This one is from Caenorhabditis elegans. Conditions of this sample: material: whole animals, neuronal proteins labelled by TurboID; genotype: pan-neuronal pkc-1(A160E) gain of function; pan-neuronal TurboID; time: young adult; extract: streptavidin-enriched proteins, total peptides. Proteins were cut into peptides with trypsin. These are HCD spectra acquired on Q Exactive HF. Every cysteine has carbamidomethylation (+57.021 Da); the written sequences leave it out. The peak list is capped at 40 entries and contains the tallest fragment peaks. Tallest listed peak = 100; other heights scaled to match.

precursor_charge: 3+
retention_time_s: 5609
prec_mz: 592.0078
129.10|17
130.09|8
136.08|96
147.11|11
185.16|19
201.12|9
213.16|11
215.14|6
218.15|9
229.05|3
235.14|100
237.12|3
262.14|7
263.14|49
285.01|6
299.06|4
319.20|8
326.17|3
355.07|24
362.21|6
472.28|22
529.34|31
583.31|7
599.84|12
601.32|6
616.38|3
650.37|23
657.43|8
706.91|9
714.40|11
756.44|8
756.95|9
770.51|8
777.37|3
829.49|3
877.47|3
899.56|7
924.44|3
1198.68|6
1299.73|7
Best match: YVVLTGNQELKPLTAK (confident, 99%)
Formula: C81H136N20O24
Monoisotopic mass: 1773.0036 Da
Mass error: -1.2 ppm
Intensity explained: 79%
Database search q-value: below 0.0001
Species: Caenorhabditis elegans
Observed mass: 1773.002 Da
Residues the ladder does not order: Y1-V2, G6-Q8, P12-L13
What each peak is:
mz,ion
129.10,y1-H2O
130.09,y1-NH3
136.08,Y immonium
147.11,y1
185.16,int VL-CO
201.12,y2-NH3
213.16,int VL
215.14,int LT
218.15,y2
235.14,a2
263.14,b2
319.20,y3
362.21,b3
529.34,y5
599.84,y11++
650.37,y12++
657.43,y6
706.91,y13++
756.44,y14++
770.51,y7
899.56,y8
1198.68,y11
1299.73,y12